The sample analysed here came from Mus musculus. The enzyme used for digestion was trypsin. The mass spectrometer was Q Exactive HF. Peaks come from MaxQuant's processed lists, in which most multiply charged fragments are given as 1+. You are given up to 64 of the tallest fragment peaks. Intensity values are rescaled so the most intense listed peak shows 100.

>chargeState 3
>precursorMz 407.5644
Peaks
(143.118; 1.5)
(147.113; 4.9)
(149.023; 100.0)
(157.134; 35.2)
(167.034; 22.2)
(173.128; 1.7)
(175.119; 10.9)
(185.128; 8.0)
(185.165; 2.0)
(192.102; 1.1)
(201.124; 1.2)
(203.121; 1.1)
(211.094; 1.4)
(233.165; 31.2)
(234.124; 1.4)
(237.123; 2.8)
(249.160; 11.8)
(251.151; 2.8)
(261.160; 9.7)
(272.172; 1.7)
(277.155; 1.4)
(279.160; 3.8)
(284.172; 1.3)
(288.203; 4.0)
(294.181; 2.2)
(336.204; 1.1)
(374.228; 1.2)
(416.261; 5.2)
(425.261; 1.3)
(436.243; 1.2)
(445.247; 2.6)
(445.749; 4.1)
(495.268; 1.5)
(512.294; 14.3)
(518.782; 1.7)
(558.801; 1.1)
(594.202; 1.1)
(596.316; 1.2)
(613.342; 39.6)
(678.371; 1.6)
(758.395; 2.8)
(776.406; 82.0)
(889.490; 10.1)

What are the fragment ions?
157.134 a2, 175.119 y1, 185.128 b2, 233.165 internal-LF-CO, 249.160 internal-LY-CO, 251.151 internal-HL, 261.160 internal-LF, 277.155 internal-LY, 288.203 y2, 425.261 y3, 436.243 y7-H2O²⁺, 445.247 y7²⁺, 495.268 y4-NH3, 512.294 y4, 518.782 y8²⁺, 596.316 y5-NH3, 613.342 y5, 758.395 y6-H2O, 776.406 y6, 889.490 y7

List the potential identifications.
ALFLYTSHLR
How sure: 0.99